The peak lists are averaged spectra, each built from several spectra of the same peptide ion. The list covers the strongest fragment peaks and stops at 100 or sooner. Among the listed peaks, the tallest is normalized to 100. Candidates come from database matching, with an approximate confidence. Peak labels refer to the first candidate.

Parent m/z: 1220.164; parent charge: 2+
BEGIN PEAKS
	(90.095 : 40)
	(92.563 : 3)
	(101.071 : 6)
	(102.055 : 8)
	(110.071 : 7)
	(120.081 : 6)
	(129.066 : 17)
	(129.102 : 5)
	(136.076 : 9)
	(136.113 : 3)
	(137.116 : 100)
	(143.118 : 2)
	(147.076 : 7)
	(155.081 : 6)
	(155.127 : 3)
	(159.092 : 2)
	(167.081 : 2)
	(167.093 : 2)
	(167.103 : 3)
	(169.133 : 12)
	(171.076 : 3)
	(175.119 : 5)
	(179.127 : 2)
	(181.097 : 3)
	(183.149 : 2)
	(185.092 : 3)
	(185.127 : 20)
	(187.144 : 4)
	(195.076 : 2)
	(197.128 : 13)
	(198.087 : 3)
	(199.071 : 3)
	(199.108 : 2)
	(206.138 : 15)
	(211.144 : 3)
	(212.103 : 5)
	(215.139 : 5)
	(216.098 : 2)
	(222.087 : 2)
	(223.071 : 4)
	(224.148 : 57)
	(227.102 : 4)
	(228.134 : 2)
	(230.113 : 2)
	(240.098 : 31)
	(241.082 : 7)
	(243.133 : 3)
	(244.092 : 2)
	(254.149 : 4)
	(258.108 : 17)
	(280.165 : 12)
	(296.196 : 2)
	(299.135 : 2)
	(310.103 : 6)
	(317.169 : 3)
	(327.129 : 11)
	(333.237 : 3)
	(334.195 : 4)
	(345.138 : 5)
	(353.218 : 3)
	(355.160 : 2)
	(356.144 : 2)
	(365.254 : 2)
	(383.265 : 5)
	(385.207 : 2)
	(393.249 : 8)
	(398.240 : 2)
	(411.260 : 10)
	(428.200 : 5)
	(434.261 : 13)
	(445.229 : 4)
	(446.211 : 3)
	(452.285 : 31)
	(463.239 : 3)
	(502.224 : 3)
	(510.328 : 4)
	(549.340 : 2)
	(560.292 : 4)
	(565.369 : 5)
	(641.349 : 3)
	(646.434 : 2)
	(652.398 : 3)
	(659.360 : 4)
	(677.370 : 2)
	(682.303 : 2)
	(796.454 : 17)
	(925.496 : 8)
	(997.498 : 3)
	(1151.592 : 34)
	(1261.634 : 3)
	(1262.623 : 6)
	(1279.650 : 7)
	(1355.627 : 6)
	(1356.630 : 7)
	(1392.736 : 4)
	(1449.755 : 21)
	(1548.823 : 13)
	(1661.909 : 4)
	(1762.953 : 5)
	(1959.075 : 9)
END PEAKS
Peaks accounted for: 185.13 is y(1) +R[Label:13C(6)15N(4)], 452.29 is y(4) +PGI, 565.37 is y(5) +I, 652.40 is y(6) +S, 796.45 is y(8) +GS, 925.50 is y(9) +E, 1151.59 is y(11) +PE, 1279.65 is y(12) +Q, 1392.74 is y(13) +L, 1449.76 is y(14) +G, 1548.82 is y(15) +V, 1661.91 is y(16) +I, 1762.95 is y(17) +T, 1959.08 is y(19) +PV, 258.11 is b(2) +EQ, 345.14 is b(3) +S, 677.37 is b(6) +K[Label:13C(6)15N(2)]PV, 1261.63 is y(12)-H2O, 1262.62 is y(12)-NH3, 240.10 is b(2)-H2O, 241.08 is b(2)-NH3, 327.13 is b(3)-H2O, 463.24 is b(4)-H2O, 560.29 is b(5)-H2O, 659.36 is b(6)-H2O, 102.06 is a(1), 230.11 is a(2), 333.24 is internal K[Label:13C(6)15N(2)]PV, 355.16 is internal QPE, 356.14 is internal PEE, 383.27 is internal IVGL, 385.21 is internal SSIP, 398.24 is internal VGLQ, 411.26 is internal PVTI, 510.33 is internal PVTIV, 101.07 is Q immonium
Candidate peptides: {"EQSK[Label:13C(6)15N(2)]PVTIVGLQPEEGSSIPGIR[Label:13C(6)15N(4)]": "99%"}
Chemical formula: C93[13C]12H177N23[15N]6O36 | Calculated mass: 2438.3136 Da | Taxon: Escherichia coli | Residues the ladder does not order: E1-Q2, P5-V6, P13-E14, G16-S17, P20-I22

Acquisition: Taxonomy: Escherichia coli. Method used for fragmentation: HCD.